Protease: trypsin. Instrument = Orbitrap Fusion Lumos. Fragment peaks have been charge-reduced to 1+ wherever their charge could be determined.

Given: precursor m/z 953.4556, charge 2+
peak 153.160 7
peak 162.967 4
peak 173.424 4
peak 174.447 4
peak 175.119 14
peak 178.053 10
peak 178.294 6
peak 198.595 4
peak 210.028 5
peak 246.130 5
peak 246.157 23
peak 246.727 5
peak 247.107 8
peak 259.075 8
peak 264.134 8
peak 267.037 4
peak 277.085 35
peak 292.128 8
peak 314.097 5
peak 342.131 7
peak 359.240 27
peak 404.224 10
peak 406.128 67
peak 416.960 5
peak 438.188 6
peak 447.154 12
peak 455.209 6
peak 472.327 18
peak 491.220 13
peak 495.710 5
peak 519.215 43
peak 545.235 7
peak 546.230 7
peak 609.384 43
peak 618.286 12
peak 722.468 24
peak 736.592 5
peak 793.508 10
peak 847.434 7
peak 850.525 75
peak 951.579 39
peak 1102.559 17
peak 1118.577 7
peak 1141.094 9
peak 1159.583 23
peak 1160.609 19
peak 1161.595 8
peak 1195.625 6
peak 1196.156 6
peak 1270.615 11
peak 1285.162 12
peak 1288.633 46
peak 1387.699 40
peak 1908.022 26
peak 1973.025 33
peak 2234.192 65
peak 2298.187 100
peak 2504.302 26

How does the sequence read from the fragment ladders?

The neutral mass is 1904.897 Da for the 2+ precursor at m/z 953.4556.

The y series is read from the C-terminus and starts from water plus a proton (19.018):
y1 175.119: +156.101 = R
y2 246.157: +71.038 = A
y3 359.240: +113.083 = L/I
y4 472.327: +113.087 = L/I
y5 609.384: +137.057 = H
y6 722.468: +113.084 = L/I
y7 793.508: +71.040 = A
y8 850.525: +57.017 = G
y9 951.579: +101.054 = T
y10 1102.559: +150.980 = C(+47.98)
y11 1159.583: +57.024 = G
y12 1288.633: +129.050 = E
y13 1387.699: +99.066 = V
What is left from the last y ion to MH+: 518.20 = an unread stretch

We read the b series from the N-terminus, starting from a proton (1.007):
b2 277.085: +276.078 = a gap (could be E + M(+15.99), in either order)
b3 406.128: +129.043 = E
b4 519.215: +113.087 = L/I
b5 618.286: +99.071 = V

Result: <gap 276.078>ELVEGC[+47.9847]TGALHLLAR, incomplete where a mass is shown. L stands for leucine or isoleucine, which have the same mass.

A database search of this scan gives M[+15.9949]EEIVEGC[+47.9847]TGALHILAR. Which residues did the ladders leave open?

276.078 Da is M[+15.9949]E, whose residues add up to 276.078.
Whole peptide: calculated 1904.897 Da, measured 1904.897.

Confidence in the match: probable, 90%
Ion assignments: 850.525 (y8); 406.128 (b3); 1288.633 (y12); 609.384 (y5); 519.215 (b4); 1387.699 (y13); 951.579 (y9); 277.085 (b2); 359.240 (y3); 722.468 (y6); 1159.583 (y11); 246.157 (y2); 472.327 (y4); 1102.559 (y10); 175.119 (y1); 491.220 (a4); 618.286 (b5); 1270.615 (y12-H2O); 793.508 (y7); 259.075 (b2-H2O); 342.131 (b3-CH4SO)